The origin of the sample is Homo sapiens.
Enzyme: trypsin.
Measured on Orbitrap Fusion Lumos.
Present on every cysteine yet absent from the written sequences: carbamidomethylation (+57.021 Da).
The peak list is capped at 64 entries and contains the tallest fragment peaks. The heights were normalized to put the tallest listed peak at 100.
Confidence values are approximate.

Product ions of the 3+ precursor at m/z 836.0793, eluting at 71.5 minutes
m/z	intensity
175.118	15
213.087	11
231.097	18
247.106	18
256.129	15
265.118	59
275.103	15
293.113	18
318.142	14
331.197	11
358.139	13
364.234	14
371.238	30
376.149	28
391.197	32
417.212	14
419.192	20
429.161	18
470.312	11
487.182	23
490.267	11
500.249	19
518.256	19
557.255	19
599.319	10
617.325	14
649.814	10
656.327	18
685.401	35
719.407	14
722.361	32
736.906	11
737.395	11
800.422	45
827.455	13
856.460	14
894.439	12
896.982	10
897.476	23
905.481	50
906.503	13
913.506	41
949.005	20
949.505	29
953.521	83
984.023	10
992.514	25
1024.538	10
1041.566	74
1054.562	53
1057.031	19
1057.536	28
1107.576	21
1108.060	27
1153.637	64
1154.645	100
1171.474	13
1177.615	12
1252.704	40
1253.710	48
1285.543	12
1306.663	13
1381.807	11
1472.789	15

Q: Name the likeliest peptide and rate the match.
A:
1. EYTESSPSEDKVIQLDTNVPVR 99%

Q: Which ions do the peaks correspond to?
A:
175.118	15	y1
213.087	11	internal TE-18
231.097	18	internal TE
247.106	18	none
256.129	15	none
265.118	59	a2
275.103	15	b2-18
293.113	18	b2
318.142	14	none
331.197	11	none
358.139	13	none
364.234	14	none
371.238	30	y3
376.149	28	b3-18
391.197	32	none
417.212	14	none
419.192	20	none
429.161	18	internal PSED
470.312	11	y4
487.182	23	none
490.267	11	none
500.249	19	none
518.256	19	none
557.255	19	internal PSEDK
599.319	10	none
617.325	14	none
649.814	10	none
656.327	18	internal PSEDKV
685.401	35	y6
719.407	14	none
722.361	32	none
736.906	11	none
737.395	11	none
800.422	45	y7
827.455	13	none
856.460	14	none
894.439	12	none
896.982	10	y16-17^2+
897.476	23	none
905.481	50	y16^2+
906.503	13	none
913.506	41	y8
949.005	20	y17^2+
949.505	29	y17^2+ 13C
953.521	83	none
984.023	10	none
992.514	25	y18^2+
1024.538	10	y9-17
1041.566	74	y9
1054.562	53	none
1057.031	19	y19^2+
1057.536	28	y19^2+ 13C
1107.576	21	y20^2+
1108.060	27	none
1153.637	64	none
1154.645	100	y10
1171.474	13	none
1177.615	12	none
1252.704	40	none
1253.710	48	y11
1285.543	12	none
1306.663	13	none
1381.807	11	y12
1472.789	15	none
Probably mixed in: TPGYVVTPHTMNLLK, charge 2, m/z 835.95; its peaks: b3 (256.13) | b4 (419.19) | b5 (518.26) | b6 (617.33) | y6 (719.41) | y8 (953.52) | y9 (1054.56) | y10 (1153.64) | y11 (1252.70) | y13 (1472.79)